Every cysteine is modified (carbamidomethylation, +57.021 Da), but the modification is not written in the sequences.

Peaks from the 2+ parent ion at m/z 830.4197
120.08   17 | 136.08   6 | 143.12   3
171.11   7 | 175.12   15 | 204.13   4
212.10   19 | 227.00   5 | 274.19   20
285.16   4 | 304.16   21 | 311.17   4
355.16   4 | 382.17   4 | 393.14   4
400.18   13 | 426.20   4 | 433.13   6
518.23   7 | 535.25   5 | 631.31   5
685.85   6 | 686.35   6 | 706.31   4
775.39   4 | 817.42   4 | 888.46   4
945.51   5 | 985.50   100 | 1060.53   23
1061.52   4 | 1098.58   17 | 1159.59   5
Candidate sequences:
1) AAFPNVDGIEVGTDVR (90%)
Mods: none
Mass error: -0.9 ppm
Bonds covered: 7 of 15
Observed mass: 1658.825 Da
Order not fixed by the main ion series: A1-F3, P4-N5, G8-I9, E10-D14
Peak labels:
imm F: 120.08
y1: 175.12
y2: 274.19
int(PNV): 311.17
int(PNVD): 426.20
y13²⁺: 685.85
y13²⁺ isotope: 686.35
y7: 775.39
y9: 945.51
y10: 1060.53
y11: 1159.59

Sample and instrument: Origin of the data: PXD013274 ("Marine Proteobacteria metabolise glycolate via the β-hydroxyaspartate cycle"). Sampled organism(s): Paracoccus denitrificans PD1222. Sample conditions: strain: PD1222; material: cells; time: mid-exponential phase; extract: SDS lysate, tryptic peptides (SP3). Proteolysis was carried out with trypsin. The mass spectrometer was Q Exactive.